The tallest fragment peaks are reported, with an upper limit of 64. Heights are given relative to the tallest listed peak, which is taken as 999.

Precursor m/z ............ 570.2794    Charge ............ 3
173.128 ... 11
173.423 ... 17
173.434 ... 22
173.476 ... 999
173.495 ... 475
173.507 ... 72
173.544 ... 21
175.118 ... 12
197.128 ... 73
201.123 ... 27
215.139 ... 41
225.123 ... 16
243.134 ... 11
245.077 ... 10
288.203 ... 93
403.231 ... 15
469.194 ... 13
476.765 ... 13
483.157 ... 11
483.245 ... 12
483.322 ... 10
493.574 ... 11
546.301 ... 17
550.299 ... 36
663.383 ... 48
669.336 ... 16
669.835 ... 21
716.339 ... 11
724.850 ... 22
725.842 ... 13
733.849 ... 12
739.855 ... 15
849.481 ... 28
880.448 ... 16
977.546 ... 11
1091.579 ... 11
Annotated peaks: y1 = 175.12 | a2 = 215.14 | b2-H2O = 225.12 | b2 = 243.13 | y2 = 288.20 | y3 = 403.23 | b4-H2O = 469.19 | y8++ = 546.30 | y4 = 550.30 | y5 = 663.38 | y10++ = 669.34 | y10++ 13C = 669.84 | y11-H2O++ = 724.85 | y11++ = 733.85 | y6 = 849.48 | y7 = 977.55 | y8 = 1091.58
Best candidate: ELEDMNQK[Carboxymethyl]LFDLR
P(correct): 0.75

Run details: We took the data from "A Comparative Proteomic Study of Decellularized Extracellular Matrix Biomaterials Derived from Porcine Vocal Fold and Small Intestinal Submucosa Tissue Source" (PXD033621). The sample was obtained from Sus scrofa. Conditions of this sample: material: vocal fold; treatment: native (not decellularized). For digestion, trypsin was used. Which instrument? Orbitrap Fusion.